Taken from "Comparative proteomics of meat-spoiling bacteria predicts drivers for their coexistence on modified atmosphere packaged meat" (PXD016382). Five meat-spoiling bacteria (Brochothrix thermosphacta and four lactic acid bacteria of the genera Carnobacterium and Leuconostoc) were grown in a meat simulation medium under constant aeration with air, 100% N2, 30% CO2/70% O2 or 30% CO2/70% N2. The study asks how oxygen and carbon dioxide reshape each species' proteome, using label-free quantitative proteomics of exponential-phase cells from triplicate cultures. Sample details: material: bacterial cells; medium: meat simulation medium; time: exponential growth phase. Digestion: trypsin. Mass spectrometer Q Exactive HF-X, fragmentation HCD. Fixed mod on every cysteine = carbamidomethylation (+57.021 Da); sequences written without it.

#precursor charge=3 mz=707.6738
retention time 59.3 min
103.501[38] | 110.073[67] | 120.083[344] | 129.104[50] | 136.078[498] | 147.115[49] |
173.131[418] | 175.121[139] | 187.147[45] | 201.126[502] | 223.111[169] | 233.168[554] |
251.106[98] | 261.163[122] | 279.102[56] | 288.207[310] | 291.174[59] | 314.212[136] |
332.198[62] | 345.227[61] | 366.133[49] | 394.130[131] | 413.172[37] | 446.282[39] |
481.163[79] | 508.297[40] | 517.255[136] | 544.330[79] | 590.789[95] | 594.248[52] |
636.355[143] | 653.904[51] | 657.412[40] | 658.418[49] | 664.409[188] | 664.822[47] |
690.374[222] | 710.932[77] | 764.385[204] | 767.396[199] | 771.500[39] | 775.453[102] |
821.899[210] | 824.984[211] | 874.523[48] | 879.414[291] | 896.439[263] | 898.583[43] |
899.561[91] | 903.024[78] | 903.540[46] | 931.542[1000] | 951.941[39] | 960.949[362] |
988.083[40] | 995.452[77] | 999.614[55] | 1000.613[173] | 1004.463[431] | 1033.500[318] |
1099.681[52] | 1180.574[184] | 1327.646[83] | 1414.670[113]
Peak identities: 175.121 y1 +R, 288.207 y2 +I, 345.227 y3 +G, 508.297 y4 +Y, 636.355 y6 +GA, 767.396 y7 +M, 896.439 y8 +E, 1033.500 y9 +H, 517.255 y9++, 1180.574 y10 +F, 590.789 y10++, 1327.646 y11 +F, 1414.670 y12 +S, 764.385 y13++ +L, 821.899 y14++ +D, 879.414 y15++ +D, 960.949 y16++ +Y, 1004.463 y17++ +S, 201.126 b2 +IS, 594.248 b5 +YDD, 951.941 y16-H2O++, 995.452 y17-H2O++, 173.131 a2, 223.111 internal SY-CO, 251.106 internal SY, 279.102 internal YD, 366.133 internal SYD, 394.130 internal YDD, 481.163 internal SYDD, 110.073 imm. H, 120.083 imm. F, 136.078 imm. Y
Leading candidate: ISYDDLSFFHEMGAYGIR, 0.99
Mods: none | Chemical formula: C97H137N23O29S | Explained intensity: 61% | Cleavages seen: 16 of 17 | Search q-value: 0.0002 | Measured neutral mass: 2120.000 Da | Residues whose order the peaks leave open: G13-A14